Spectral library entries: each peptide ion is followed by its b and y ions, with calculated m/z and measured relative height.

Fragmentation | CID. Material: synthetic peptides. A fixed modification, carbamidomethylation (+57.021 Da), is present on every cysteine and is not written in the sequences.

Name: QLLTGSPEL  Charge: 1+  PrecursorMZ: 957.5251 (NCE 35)
355.23 5 b(3)
358.20 100 y(3)
445.23 14 y(4)
456.28 8 b(4)
502.25 8 y(5)
513.30 6 b(5)
600.34 87 b(6)
603.30 69 y(6)
697.39 6 b(7)
716.38 63 y(7)
826.43 29 b(8)
829.47 3 y(8)

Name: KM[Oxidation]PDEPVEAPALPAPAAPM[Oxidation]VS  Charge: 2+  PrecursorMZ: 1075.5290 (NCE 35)
352.15 1 y(3)
449.21 38 y(4)
488.22 2 b(4)
520.24 8 y(5)
591.28 1 b(11)^2+
591.28 1 y(6)
617.26 3 b(5)
688.33 44 y(7)
696.35 1 b(13)^2+
714.31 1 b(6)
731.87 1 b(14)^2+
759.37 3 y(8)
780.39 1 b(15)^2+
813.38 6 b(7)
851.43 5 b(17)^2+
856.42 100 y(9)
899.96 1 b(18)^2+
942.42 17 b(8)
969.51 14 y(10)
973.47 7 b(19)^2+
1013.46 53 b(9)
1023.01 31 b(20)^2+
1040.54 2 y(11)
1110.51 1 b(10)
1137.60 47 y(12)
1181.55 12 b(11)
1208.63 14 y(13)
1294.63 91 b(12)
1337.68 3 y(14)
1391.69 2 b(13)
1436.75 1 y(15)
1462.72 42 b(14)
1533.80 7 y(16)
1559.78 1 b(15)
1630.81 7 b(16)
1662.84 2 y(17)
1701.85 43 b(17)
1777.87 1 y(18)
1798.90 1 b(18)
1874.92 3 y(19)

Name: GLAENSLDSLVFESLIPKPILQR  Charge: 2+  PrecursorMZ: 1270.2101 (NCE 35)
416.26 1 y(3)
572.27 1 b(6)
626.40 13 y(5)
685.35 2 b(7)
754.49 3 y(6)
770.47 3 y(13)^2+
800.38 7 b(8)
851.55 100 y(7)
870.52 11 y(15)^2+
887.41 1 b(9)
957.51 3 b(18)^2+
964.63 26 y(8)
984.58 13 y(17)^2+
1000.49 4 b(10)
1028.10 1 y(18)^2+
1062.58 2 b(20)^2+
1077.71 8 y(9)
1085.12 18 y(19)^2+
1099.56 19 b(11)
1119.12 1 b(21)^2+
1149.64 3 y(20)^2+
1164.75 22 y(10)
1241.70 15 y(22)^2+
1246.63 5 b(12)
1293.79 21 y(11)
1375.67 6 b(13)
1440.86 37 y(12)
1539.93 15 y(13)
1575.79 6 b(15)
1653.01 4 y(14)
1688.87 13 b(16)
1740.04 21 y(15)
1785.93 4 b(17)
1855.07 6 y(16)
1968.15 1 y(17)

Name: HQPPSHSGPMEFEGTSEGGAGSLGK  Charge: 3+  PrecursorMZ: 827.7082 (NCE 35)
266.12 39 b(2)
295.17 1 y(7)^2+
317.22 3 y(3)
342.66 2 b(6)^2+
363.18 1 b(3)
386.18 4 b(7)^2+
388.20 1 y(9)^2+
404.25 4 y(4)
460.23 1 b(4)
461.27 11 y(5)
463.22 1 b(9)^2+
482.24 1 y(11)^2+
528.74 8 b(10)^2+
532.31 8 y(6)
547.26 2 b(5)
589.33 15 y(7)
593.26 41 b(11)^2+
646.35 60 y(8)
666.79 28 b(12)^2+
684.32 15 b(6)
731.31 100 b(13)^2+
759.83 27 b(14)^2+
771.35 8 b(7)
775.39 31 y(9)
778.85 7 y(16)^2+
810.35 73 b(15)^2+
853.86 20 b(16)^2+
862.43 48 y(10)
899.40 15 y(19)^2+
918.39 53 b(17)^2+
946.90 19 b(18)^2+
963.47 25 y(11)
967.93 2 y(20)^2+
975.41 7 b(19)^2+
1011.45 14 y(21)^2+
1020.50 86 y(12)
1039.44 15 b(21)^2+
1059.97 4 y(22)^2+
1149.54 31 y(13)
1185.51 6 b(11)
1296.61 22 y(14)
1332.58 3 b(12)
1425.65 6 y(15)
1461.62 1 b(13)
1518.64 1 b(14)
1556.69 1 y(16)
1653.74 2 y(17)
1710.76 1 y(18)
1797.80 1 y(19)

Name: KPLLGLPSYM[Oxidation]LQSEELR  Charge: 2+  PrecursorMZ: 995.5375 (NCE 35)
288.20 2 y(2)
339.24 5 b(3)
403.76 1 b(8)^2+
417.25 3 y(3)
452.32 10 b(4)
485.29 1 b(9)^2+
509.34 7 b(5)
511.25 1 y(8)^2+
546.29 1 y(4)
615.35 1 b(11)^2+
622.43 61 b(6)
633.32 6 y(5)
636.30 1 y(10)^2+
679.38 1 b(12)^2+
719.48 2 b(7)
722.90 1 b(13)^2+
741.37 1 y(12)^2+
761.38 4 y(6)
769.88 1 y(13)^2+
787.42 1 b(14)^2+
806.51 2 b(8)
826.42 1 y(14)^2+
851.94 1 b(15)^2+
874.46 5 y(7)
908.48 1 b(16)^2+
931.49 5 y(16)^2+
969.58 4 b(9)
1021.50 3 y(8)
1116.61 1 b(10)
1184.56 3 y(9)
1229.70 1 b(11)
1271.59 3 y(10)
1357.75 2 b(12)
1368.65 100 y(11)
1444.79 1 b(13)
1481.73 6 y(12)
1538.75 17 y(13)
1573.83 1 b(14)
1651.84 9 y(14)
1702.87 4 b(15)
1764.92 3 y(15)
1815.96 1 b(16)
1861.97 1 y(16)

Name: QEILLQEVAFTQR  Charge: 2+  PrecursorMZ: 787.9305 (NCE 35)
258.11 6 b(2)
303.18 9 y(2)
361.20 1 y(6)^2+
371.19 14 b(3)
404.23 59 y(3)
425.72 1 y(7)^2+
484.28 13 b(4)
489.75 2 y(8)^2+
546.30 2 y(9)^2+
551.29 100 y(4)
597.36 13 b(5)
602.84 5 y(10)^2+
622.33 85 y(5)
659.38 5 y(11)^2+
721.40 38 y(6)
725.42 14 b(6)
850.44 49 y(7)
854.46 14 b(7)
953.53 27 b(8)
978.50 71 y(8)
1024.57 42 b(9)
1091.58 46 y(9)
1171.64 32 b(10)
1204.67 25 y(10)
1272.68 7 b(11)
1317.75 13 y(11)
1400.74 3 b(12)
1446.80 1 y(12)

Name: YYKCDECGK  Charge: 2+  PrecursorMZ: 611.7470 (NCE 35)
204.13 5 y(2)
247.11 1 y(4)^2+
304.62 1 y(5)^2+
308.13 1 b(4)^2+
327.13 13 b(2)
364.16 22 y(3)
384.64 1 y(6)^2+
448.68 100 y(7)^2+
455.23 6 b(3)
493.21 39 y(4)
510.18 2 b(7)^2+
530.22 62 y(8)^2+
538.69 5 b(8)^2+
615.26 1 b(4)
730.29 33 b(5)
768.27 98 y(6)
859.33 14 b(6)
896.36 70 y(7)
1019.36 7 b(7)
1059.42 6 y(8)
1076.38 8 b(8)